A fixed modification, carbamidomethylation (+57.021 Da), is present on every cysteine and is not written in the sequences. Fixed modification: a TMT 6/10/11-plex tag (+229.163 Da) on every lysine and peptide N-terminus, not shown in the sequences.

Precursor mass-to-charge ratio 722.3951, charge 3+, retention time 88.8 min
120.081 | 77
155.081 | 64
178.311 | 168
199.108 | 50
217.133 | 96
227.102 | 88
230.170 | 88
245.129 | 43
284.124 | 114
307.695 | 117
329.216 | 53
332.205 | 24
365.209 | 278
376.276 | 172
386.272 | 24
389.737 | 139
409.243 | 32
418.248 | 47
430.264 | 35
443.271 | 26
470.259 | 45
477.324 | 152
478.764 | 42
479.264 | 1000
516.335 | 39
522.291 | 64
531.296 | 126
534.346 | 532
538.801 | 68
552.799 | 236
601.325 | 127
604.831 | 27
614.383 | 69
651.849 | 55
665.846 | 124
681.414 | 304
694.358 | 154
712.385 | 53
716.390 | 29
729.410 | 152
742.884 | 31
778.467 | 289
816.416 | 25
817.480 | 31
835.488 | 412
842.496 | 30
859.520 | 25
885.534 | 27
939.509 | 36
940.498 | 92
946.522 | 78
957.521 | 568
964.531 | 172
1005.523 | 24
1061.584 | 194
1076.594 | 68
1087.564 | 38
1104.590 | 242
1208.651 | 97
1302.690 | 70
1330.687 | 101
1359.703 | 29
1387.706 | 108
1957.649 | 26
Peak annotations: 120.081 F immonium | 155.081 internal GP | 199.108 internal PE-CO | 217.133 internal FP-CO | 227.102 internal PE | 230.170 intact tag | 245.129 internal FP | 284.124 internal PEG | 307.695 b3 2+ | 332.205 y4-H2O 2+ | 365.209 b4 2+ | 376.276 y1 | 386.272 b1 | 389.737 y5 2+ | 409.243 y6-H2O 2+ | 418.248 y6 2+ | 470.259 b6-H2O 2+ | 477.324 y2 | 479.264 b6 2+ | 516.335 y3-H2O | 522.291 y8-H2O 2+ | 531.296 y8 2+ | 534.346 y3 | 552.799 b7 2+ | 601.325 b8 2+ | 604.831 y9 2+ | 614.383 b3 | 665.846 b9 2+ | 681.414 y4 | 694.358 b10 2+ | 712.385 b4-NH3 | 716.390 p-H2O 3+ | 729.410 b4 | 742.884 b11 2+ | 778.467 y5 | 816.416 b12 2+ | 817.480 y6-H2O | 835.488 y6 | 842.496 b5 | 939.509 b6-H2O | 940.498 b6-NH3 | 946.522 y7-H2O | 957.521 b6 | 964.531 y7 | 1061.584 y8 | 1076.594 a7 | 1087.564 b7-NH3 | 1104.590 b7 | 1208.651 y9 | 1302.690 a9 | 1330.687 b9 | 1359.703 a10 | 1387.706 b10
Top hit: RLDDIDFPEGPFGTK - 99%
Mods: only the fixed ones
Formula: C93[13C]8H155N21[15N]2O29
Error: +3.0 ppm
Share of listed intensity explained: 93%
Precursor neutral mass: 2164.163 Da
Order not fixed by the main ion series: L2-D3

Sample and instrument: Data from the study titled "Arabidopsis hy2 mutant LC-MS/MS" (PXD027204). Taxonomy: Arabidopsis thaliana. The study asks how the phytochromobilin synthase gene HY2 takes part in the salt stress response of Arabidopsis. Seedlings of wild type (Col-4) and the hy2 mutant were treated with 200 mM NaCl or water (mock) for 5 h. Proteins were compared by TMT6-labelled quantitative proteomics with peptide pre-fractionation. Sample conditions: strain: Col-4; material: seedlings; genotype: wild type; medium: half-strength Murashige and Skoog, 1% sucrose, agar; fraction: 5. Proteins were cut into peptides with trypsin. Fragmentation by HCD; spectra measured on Orbitrap Fusion Lumos.